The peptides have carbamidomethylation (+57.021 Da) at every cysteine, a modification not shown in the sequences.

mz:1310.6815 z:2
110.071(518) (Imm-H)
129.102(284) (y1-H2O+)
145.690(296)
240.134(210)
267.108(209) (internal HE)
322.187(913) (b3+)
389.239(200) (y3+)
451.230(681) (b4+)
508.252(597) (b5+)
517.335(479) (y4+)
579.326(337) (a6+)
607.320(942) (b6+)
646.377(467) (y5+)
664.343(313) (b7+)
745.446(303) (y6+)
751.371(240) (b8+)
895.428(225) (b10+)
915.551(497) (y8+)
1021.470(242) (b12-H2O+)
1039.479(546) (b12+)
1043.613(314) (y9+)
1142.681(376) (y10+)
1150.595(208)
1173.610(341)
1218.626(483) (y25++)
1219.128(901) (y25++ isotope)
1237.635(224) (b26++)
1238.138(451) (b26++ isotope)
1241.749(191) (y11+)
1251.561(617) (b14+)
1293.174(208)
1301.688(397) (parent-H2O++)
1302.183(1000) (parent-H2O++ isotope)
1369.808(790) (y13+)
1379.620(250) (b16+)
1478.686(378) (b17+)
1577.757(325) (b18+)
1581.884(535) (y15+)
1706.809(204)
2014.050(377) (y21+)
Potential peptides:
* ALHEGVGSGSGSPDGAVVQGLVEKLEK (high)
Modifications: none | Chemical formula: C112H186N32O40 | Calculated mass: 2619.3504 Da | Matched intensity: 91% | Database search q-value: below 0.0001 | Taxon: Homo sapiens

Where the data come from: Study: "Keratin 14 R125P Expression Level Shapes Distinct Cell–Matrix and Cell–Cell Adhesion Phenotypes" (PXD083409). Sample organism: Homo sapiens. Sample conditions: material: integrin adhesion complexes from keratinocytes; time: 72 h culture; extract: DTBP-crosslinked integrin adhesion complex isolation, in-gel trypsin digestion. Proteins were proteolysed with trypsin. Run on Q Exactive HF.